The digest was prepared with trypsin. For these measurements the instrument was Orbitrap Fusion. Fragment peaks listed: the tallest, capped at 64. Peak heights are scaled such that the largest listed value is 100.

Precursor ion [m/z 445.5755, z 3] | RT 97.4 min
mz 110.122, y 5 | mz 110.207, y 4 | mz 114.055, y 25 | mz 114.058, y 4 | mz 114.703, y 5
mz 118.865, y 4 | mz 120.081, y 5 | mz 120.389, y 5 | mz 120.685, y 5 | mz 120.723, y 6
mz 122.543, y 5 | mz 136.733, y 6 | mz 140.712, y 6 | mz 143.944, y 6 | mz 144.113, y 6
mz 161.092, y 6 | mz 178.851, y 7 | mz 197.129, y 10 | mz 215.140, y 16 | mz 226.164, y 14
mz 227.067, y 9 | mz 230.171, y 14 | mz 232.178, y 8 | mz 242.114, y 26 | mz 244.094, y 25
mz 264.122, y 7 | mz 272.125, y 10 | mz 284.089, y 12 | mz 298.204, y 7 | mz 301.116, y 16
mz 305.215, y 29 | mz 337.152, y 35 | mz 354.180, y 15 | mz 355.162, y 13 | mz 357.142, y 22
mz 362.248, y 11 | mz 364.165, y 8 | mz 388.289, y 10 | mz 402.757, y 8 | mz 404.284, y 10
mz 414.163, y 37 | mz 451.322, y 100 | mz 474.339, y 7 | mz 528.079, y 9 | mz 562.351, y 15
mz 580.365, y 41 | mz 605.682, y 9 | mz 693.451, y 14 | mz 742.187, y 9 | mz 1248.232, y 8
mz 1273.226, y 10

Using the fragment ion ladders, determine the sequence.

In neutral form, the 3+ precursor at m/z 445.5755 has a mass of 1333.705 Da.

For the y series, read from the C-terminus and start from water plus a proton (19.018):
y1 451.322: +432.304 = K(+304.21)
y2 580.365: +129.043 = E
y3 693.451: +113.086 = L/I
Beyond the last y ion, up to the whole peptide (MH+): 641.26 = an unassigned stretch

b series (read from the N-terminus; start 1.007, a proton):
b1 114.055: +113.048 = A with the terminal +42.01
b2 242.114: +128.059 = Q
b3 357.142: +115.028 = D
b4 414.163: +57.021 = G

Joining the ladders at b 414.163 and y 693.451: 228.11 = a gap (could be D + L/I, or E + V, or M + P, or N + N, in either order)

From these steps alone: [Acetyl]-AQDG[gap 228.11]LEK[TMTpro]. L is written for L/I.

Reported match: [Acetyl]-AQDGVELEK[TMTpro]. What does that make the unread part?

The gap of 228.11 is VE, calculated 228.111.
Peptide mass: 1333.705 Da (calculated).

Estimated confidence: near certain
Annotated peaks: {"451.322": "y1", "580.365": "y2", "414.163": "b4", "305.215": "intact tag", "242.114": "b2", "244.094": "internal-QD", "114.055": "b1", "357.142": "b3", "301.116": "internal-QDG", "562.351": "y2-H2O", "693.451": "y3", "226.164": "y1++", "272.125": "internal-DGV"}